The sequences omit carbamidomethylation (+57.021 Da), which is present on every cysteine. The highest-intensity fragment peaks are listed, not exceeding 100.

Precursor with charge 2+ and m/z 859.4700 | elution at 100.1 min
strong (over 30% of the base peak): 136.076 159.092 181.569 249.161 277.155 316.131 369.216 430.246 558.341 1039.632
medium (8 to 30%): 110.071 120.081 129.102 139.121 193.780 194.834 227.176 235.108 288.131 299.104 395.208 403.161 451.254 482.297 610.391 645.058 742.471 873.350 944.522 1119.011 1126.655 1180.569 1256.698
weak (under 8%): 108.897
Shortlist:
#1 YLWESPSLAIKPWK, probability 90%
Theoretical neutral mass: 1716.9239 Da; Mass error: +0.9 ppm; Explained intensity: 68%; Bond coverage: 5 of 13; From protein: Elongator complex protein 1 (ELP1, O95163); Residues: 581-594; Observed mass: 1716.925 Da; Residues the ladder does not order: Y1-L2, W3-E4, P6-I10, P12-K14
Assigned peaks: 430.246 is y3+, 558.341 is y4+, 1039.632 is y9+, 1126.655 is y10+, 277.155 is b2+, 129.102 is y1-H2O+, 249.161 is a2+, 316.131 is int WE, 369.216 is int PSLA, 403.161 is int WES, 482.297 is int PSLAI, 610.391 is int PSLAIK, 136.076 is imm(Y), 159.092 is imm(W)

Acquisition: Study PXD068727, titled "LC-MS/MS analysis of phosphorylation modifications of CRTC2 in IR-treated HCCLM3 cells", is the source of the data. Origin (species): Homo sapiens. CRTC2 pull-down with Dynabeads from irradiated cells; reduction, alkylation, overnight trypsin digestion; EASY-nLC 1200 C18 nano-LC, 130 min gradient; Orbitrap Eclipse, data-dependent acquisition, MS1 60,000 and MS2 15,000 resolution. The sample: strain: HCCLM3; material: cells; treatment: ionizing irradiation; extract: CRTC2 pull-down, tryptic digest. Protein cleavage by trypsin. Instrument: Orbitrap Eclipse (fragmentation by HCD).